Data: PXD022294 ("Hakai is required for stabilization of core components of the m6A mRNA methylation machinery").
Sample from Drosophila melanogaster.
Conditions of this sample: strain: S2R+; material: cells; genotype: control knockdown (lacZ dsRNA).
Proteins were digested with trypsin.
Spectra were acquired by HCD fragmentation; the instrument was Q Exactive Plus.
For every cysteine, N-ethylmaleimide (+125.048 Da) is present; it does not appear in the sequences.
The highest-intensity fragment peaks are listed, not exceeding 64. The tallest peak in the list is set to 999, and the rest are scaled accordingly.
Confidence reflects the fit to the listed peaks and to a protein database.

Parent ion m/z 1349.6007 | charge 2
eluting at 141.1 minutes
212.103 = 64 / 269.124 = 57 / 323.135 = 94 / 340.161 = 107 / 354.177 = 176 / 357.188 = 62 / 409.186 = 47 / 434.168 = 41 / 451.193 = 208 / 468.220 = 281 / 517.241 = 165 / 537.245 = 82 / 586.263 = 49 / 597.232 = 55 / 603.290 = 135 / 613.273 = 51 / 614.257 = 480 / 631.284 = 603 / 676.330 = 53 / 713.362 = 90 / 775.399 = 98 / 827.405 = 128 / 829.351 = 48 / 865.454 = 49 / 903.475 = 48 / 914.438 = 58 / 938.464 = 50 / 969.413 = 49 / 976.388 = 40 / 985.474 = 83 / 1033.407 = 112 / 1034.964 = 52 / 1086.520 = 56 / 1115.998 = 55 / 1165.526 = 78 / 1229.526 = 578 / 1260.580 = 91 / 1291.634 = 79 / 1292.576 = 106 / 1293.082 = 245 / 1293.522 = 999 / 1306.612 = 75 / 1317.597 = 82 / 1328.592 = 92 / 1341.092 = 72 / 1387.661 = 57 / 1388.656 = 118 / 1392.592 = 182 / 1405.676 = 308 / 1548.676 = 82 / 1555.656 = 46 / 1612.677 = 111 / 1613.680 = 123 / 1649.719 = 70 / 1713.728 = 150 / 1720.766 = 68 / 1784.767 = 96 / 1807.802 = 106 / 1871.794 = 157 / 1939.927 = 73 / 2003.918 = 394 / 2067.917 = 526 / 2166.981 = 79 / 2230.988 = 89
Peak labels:
409.186,y3 +M(ox)SR
537.245,y4 +Q
829.351,y6 +YE
976.388,y7 +M(ox)
1033.407,y8 +G
1293.522,y10 +PY
1392.592,y11 +V
1555.656,y12 +Y
1612.677,y13 +G
1713.728,y14 +T
1784.767,y15 +A
1871.794,y16 +S
2067.917,y18 +PV
2230.988,y19 +Y
1115.998,y19++
1292.576,y23++
212.103,b2 +NP
269.124,b3 +G
340.161,b4 +A
468.220,b5 +Q
631.284,b6 +Y
827.405,b8 +PV
914.438,b9 +S
985.474,b10 +A
1086.520,b11 +T
1306.612,b13 +GY
1405.676,b14 +V
969.413,y8-CH4SO
1229.526,y10-CH4SO
1328.592,y11-CH4SO
1548.676,y13-CH4SO
1649.719,y14-CH4SO
1720.766,y15-CH4SO
1807.802,y16-CH4SO
2003.918,y18-CH4SO
2166.981,y19-CH4SO
1260.580,y23-CH4SO++
323.135,b4-NH3
451.193,b5-NH3
613.273,b6-H2O
614.257,b6-NH3
1387.661,b14-H2O
1388.656,b14-NH3
603.290,a6
1317.597,precursor-CH4SO++
1341.092,precursor-NH3++
354.177,internal PGAQ
517.241,internal PGAQY
1293.082,y23++ iso1
1613.680,y13 iso1
Call: NPGAQYPVSATGYVPYGM(ox)YEQM(ox)SR
Reliability: firm
Formula: C118H172N30O39S2; Mass error: +1.1 ppm; Protein: Secretory 16, isoform I (Sec16, X2JEM2); Residues: 929-952; Protein's organism: Drosophila melanogaster; Neutral mass: 2697.187 Da